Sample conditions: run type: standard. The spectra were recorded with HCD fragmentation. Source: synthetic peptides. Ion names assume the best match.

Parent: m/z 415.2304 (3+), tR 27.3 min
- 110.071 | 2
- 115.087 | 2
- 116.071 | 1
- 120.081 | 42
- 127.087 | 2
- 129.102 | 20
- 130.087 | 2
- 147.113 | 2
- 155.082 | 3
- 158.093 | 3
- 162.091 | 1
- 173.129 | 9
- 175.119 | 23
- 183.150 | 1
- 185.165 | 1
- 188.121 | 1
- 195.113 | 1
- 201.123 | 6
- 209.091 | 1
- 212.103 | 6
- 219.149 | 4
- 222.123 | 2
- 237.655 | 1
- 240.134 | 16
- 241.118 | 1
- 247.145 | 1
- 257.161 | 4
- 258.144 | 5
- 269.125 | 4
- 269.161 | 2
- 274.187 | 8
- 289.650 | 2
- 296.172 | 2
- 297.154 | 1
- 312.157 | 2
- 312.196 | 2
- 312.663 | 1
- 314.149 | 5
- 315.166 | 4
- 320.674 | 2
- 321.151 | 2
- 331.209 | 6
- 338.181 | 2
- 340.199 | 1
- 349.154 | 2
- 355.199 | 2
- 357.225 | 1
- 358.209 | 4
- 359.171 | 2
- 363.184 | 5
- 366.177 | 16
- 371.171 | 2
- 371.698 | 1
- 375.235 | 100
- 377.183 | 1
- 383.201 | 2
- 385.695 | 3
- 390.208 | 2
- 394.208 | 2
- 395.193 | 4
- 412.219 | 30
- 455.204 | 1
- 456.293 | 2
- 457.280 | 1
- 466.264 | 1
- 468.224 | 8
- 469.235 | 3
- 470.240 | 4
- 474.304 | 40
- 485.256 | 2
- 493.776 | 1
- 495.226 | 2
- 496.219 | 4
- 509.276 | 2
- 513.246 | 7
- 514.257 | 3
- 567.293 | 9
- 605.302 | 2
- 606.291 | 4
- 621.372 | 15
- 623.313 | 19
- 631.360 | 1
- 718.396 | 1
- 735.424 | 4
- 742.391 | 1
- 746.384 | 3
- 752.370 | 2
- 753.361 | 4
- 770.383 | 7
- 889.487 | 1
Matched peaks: y1 +R at 175.119, y2 +V at 274.187, y3 +T at 375.235, y3^2 at 188.121, y4 +V at 474.304, y4^2 at 237.655, y5 +F at 621.372, y8 +GPN at 889.487, y9^2 +P at 493.776, b2 +KE at 258.144, b3 +P at 355.199, b4 +G at 412.219, b5 +P at 509.276, b6 +N at 623.313, b6^2 at 312.157, b7 +F at 770.383, b7^2 at 385.695, y1-NH3 at 158.093, y2-NH3 at 257.161, y3-H2O at 357.225, y3-NH3 at 358.209, y4-H2O at 456.293, y4-NH3 at 457.280, y9-NH3^2 at 485.256, b2-H2O at 240.134, b2-NH3 at 241.118, b4-H2O at 394.208, b4-NH3 at 395.193, b6-H2O at 605.302, b6-NH3 at 606.291, b7-H2O at 752.370, b7-NH3 at 753.361, b7-NH3^2 at 377.183, a7 at 742.391, int PG-CO at 127.087, int PG at 155.082, int VT-CO at 173.129, int VT at 201.123, int PN at 212.103, int FV-CO at 219.149, int FV at 247.145, int GPN at 269.125, int PNF at 359.171, int PGPN at 366.177, int PGPNF at 513.246, immonium F at 120.081
Best match: KEPGPNFVTVR - very high
Elemental formula: C56H90N16O16
Calculated mass: 1242.6721 Da
Matched intensity: 77%
Bonds covered: 9 of 10
Neutral mass: 1242.669 Da
Residues the ladder does not order: K1-E2